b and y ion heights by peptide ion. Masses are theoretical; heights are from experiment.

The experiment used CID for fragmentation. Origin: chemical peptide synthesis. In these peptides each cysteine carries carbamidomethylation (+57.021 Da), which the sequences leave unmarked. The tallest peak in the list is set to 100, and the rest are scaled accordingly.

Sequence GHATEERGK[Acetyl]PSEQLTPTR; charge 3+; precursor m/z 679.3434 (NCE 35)
195.088	3	b2
266.125	4	b3
373.219	3	y3
474.267	5	y4
496.215	4	b5
504.746	13	b9++
514.772	13	y9++
553.273	2	b10++
587.351	5	y5
596.789	3	b11++
625.258	1	b6
661.310	6	b12++
706.386	3	y12++
715.410	5	y6
725.339	4	b13++
770.908	8	y13++
781.882	6	b14++
832.405	5	b15++
835.429	8	y14++
844.452	2	y7
885.953	41	y15++
921.471	100	y16++
931.484	3	y8
1008.486	8	b9
1028.537	14	y9

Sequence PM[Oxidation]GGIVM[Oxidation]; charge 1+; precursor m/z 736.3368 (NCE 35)
245.095	6	b2
265.122	3	y2
302.117	4	b3
359.138	8	b4
435.227	2	y4
472.222	41	b5
492.249	10	y5
571.291	100	b6
639.284	2	y6

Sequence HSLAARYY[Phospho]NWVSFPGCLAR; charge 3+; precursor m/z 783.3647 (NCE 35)
225.098	1	b2
337.176	7	y6++
338.182	3	b3
359.240	2	y3
400.214	1	b7++
409.219	3	b4
410.710	3	y7++
480.257	1	b5
503.761	1	y9++
519.271	2	y4
521.729	4	b8++
576.292	8	y5
578.750	31	b9++
596.800	2	y10++
636.358	2	b6
653.822	3	y11++
671.790	92	b10++
673.345	100	y6
721.324	56	b11++
764.840	31	b12++
775.337	2	y12++
820.413	36	y7
838.375	16	b13++
856.868	1	y13++
886.901	1	b14++
907.445	99	y8
915.412	1	b15++
934.919	2	y14++
970.437	10	y15++
995.427	1	b16++
1005.956	6	y16++
1006.514	32	y9
1042.451	3	b8
1062.498	23	y17++
1087.488	4	b18++
1106.014	7	y18++
1156.494	6	b9
1192.593	5	y10
1306.636	3	y11
1342.573	2	b10
1441.641	1	b11

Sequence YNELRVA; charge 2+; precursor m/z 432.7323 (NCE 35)
189.123	7	y2
278.114	57	b2
338.674	8	b5++
345.224	35	y3
351.201	3	y6++
388.208	28	b6++
407.156	26	b3
458.309	48	y4
520.240	6	b4
587.351	100	y5
676.341	14	b5
701.394	18	y6
775.410	4	b6

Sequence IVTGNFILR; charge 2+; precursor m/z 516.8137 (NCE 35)
175.119	2	y1
213.160	23	b2
288.203	4	y2
314.207	4	b3
401.287	4	y3
410.737	10	y7++
460.272	2	y8++
485.272	1	b5
548.355	3	y4
632.340	1	b6
662.398	3	y5
719.420	8	y6
745.424	1	b7
820.468	100	y7
858.508	2	b8
919.536	2	y8

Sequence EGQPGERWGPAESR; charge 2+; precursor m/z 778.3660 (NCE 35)
262.151	36	y2
315.130	3	b3
391.194	3	y3
412.183	2	b4
462.231	8	y4
479.746	25	y8++
499.228	3	b9++
544.268	2	y9++
559.283	9	y5
598.247	5	b6
616.305	22	y6
621.305	23	y11++
647.794	2	b12++
685.334	3	y12++
713.845	100	y13++
754.348	17	b7
802.384	27	y7
940.427	6	b8
958.485	6	y8
997.449	6	b9
1094.501	2	b10
1165.538	11	b11
1241.602	3	y11
1294.581	53	b12
1381.613	8	b13

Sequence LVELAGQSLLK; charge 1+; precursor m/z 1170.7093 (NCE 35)
342.202	10	b3
373.281	3	y3
455.286	16	b4
460.313	45	y4
526.324	26	b5
583.345	19	b6
588.372	15	y5
645.393	100	y6
711.404	30	b7
716.430	60	y7
798.436	44	b8
829.514	95	y8
911.520	51	b9
958.557	59	y9
1024.604	37	b10
1057.625	7	y10

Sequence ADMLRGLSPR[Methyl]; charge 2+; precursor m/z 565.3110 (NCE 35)
189.135	2	y1
286.187	2	y2
318.112	2	b3
373.219	3	y3
406.759	2	y7++
472.279	100	y8++
486.303	2	y4
529.792	2	y9++
543.325	16	y5
587.297	2	b5
699.426	1	y6
757.403	2	b7
844.435	5	b8
941.487	2	b9

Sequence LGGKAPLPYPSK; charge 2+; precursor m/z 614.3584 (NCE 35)
228.134	1	b3
234.145	3	y2
331.198	40	y3
356.229	23	b4
367.732	2	b8++
427.266	36	b5
494.261	4	y4
497.790	2	b10++
500.795	8	y9++
524.319	3	b6
529.306	14	y10++
541.306	1	b11++
557.816	11	y11++
591.314	36	y5
637.403	24	b7
704.398	3	y6
734.456	3	b8
801.451	100	y7
872.488	48	y8
897.519	45	b9
994.572	1	b10
1057.604	1	y10
1081.604	3	b11

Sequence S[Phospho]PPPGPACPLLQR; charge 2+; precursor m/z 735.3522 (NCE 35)
265.058	2	b2
303.178	2	y2
362.111	1	b3
416.262	3	y3
506.274	1	y9++
516.185	2	b5
554.800	3	y10++
603.327	100	y11++
626.398	10	y5
651.853	8	y12++
684.275	2	b7
786.429	4	y6
844.306	1	b8
857.466	1	y7
954.519	9	y8
1011.540	1	y9
1108.593	37	y10
1205.646	1	y11

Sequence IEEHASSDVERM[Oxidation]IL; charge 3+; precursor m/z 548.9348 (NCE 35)
388.720	2	y6++
435.185	4	b8++
484.720	9	b9++
489.750	2	y8++
533.266	2	y9++
627.291	3	b11++
637.314	1	y11++
677.365	11	y5
700.809	42	b12++
701.835	10	y12++
757.351	100	b13++
766.357	4	y13++
776.433	2	y6
869.364	4	b8

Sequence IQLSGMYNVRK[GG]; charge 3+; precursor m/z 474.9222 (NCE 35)
242.150	26	b2
258.666	1	y3++
261.156	6	y1
315.688	3	y4++
355.234	7	b3
397.219	9	y5++
417.257	13	y2
442.266	2	b4
462.740	7	y6++
491.250	7	y7++
499.287	3	b5
516.325	7	y3
534.766	38	y8++
581.805	6	b10++
591.308	100	y9++
630.328	24	b6
655.338	28	y10++
793.432	8	y5
907.434	2	b8

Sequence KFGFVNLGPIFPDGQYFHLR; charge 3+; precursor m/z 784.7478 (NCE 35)
276.171	2	b2
288.203	3	y2
368.200	2	y5++
425.262	8	y3
432.242	4	b8++
460.741	14	y7++
480.261	4	b4
518.254	5	y8++
537.311	7	b10++
566.780	100	y9++
572.330	17	y4
579.329	11	b5
610.845	6	b11++
640.315	49	y10++
659.371	7	b12++
693.372	11	b6
696.857	38	y11++
716.885	6	b13++
735.394	23	y5
745.383	21	y12++
773.894	41	y13++
806.456	7	b7
809.425	7	b15++
830.436	8	y14++
863.477	17	b8
887.457	10	y15++
890.956	4	b16++
920.474	21	y7
936.991	4	y16++
960.530	4	b9
964.491	14	b17++
1010.526	10	y17++
1033.020	14	b18++
1035.501	16	y8
1039.036	12	y18++
1073.614	35	b10
1089.562	11	b19++
1112.571	28	y19++
1132.553	79	y9
1220.683	39	b11
1279.622	8	y10
1392.706	1	y11
1432.762	4	b13
1489.784	1	b14